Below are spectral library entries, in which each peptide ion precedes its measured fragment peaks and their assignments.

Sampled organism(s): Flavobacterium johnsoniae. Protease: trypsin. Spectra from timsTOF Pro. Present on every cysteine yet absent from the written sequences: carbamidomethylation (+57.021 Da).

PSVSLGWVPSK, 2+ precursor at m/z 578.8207
Masse 234.147, Int. 7 <y2> | Masse 238.154, Int. 6 | Masse 266.147, Int. 5 <b3-H2O> | Masse 273.124, Int. 5 | Masse 314.190, Int. 5
Masse 331.196, Int. 59 <y3> | Masse 353.179, Int. 22 <b4-H2O> | Masse 357.191, Int. 6 <internal LGW> | Masse 367.205, Int. 4 | Masse 368.195, Int. 4
Masse 371.188, Int. 6 <b4> | Masse 389.184, Int. 5 | Masse 414.241, Int. 8 | Masse 430.267, Int. 15 <y4> | Masse 444.229, Int. 4
Masse 456.281, Int. 4 <a5> | Masse 466.269, Int. 7 <b5-H2O> | Masse 484.278, Int. 5 <b5> | Masse 515.246, Int. 9 | Masse 521.295, Int. 6 <y10-H2O 2+>
Masse 523.322, Int. 5 | Masse 525.280, Int. 7 | Masse 527.292, Int. 4 | Masse 527.794, Int. 4 | Masse 541.299, Int. 5 <b6>
Masse 544.293, Int. 5 | Masse 544.328, Int. 7 | Masse 555.789, Int. 5 | Masse 569.298, Int. 7 | Masse 570.315, Int. 7 <prec-NH3 2+>
Masse 612.307, Int. 6 | Masse 616.343, Int. 7 <y5> | Masse 642.354, Int. 10 | Masse 650.335, Int. 3 | Masse 654.829, Int. 7
Masse 669.404, Int. 3 | Masse 673.362, Int. 16 | Masse 673.367, Int. 17 <y6> | Masse 674.038, Int. 10 | Masse 676.379, Int. 4
Masse 684.371, Int. 4 | Masse 691.348, Int. 5 | Masse 699.399, Int. 4 | Masse 700.379, Int. 4 | Masse 701.412, Int. 9
Masse 709.359, Int. 4 <b7-H2O> | Masse 712.382, Int. 5 | Masse 715.356, Int. 3 | Masse 727.378, Int. 5 <b7> | Masse 729.392, Int. 5
Masse 786.455, Int. 7 <y7> | Masse 788.367, Int. 3 | Masse 796.413, Int. 4 | Masse 826.431, Int. 6 <b8> | Masse 827.453, Int. 13
Masse 856.488, Int. 4 | Masse 873.483, Int. 67 <y8> | Masse 897.537, Int. 5 | Masse 962.531, Int. 3 | Masse 972.557, Int. 54 <y9>
Masse 973.647, Int. 4 | Masse 1051.570, Int. 3 | Masse 1059.575, Int. 29 <y10> | Masse 1156.636, Int. 100 <prec>
Chance of being right: 0.99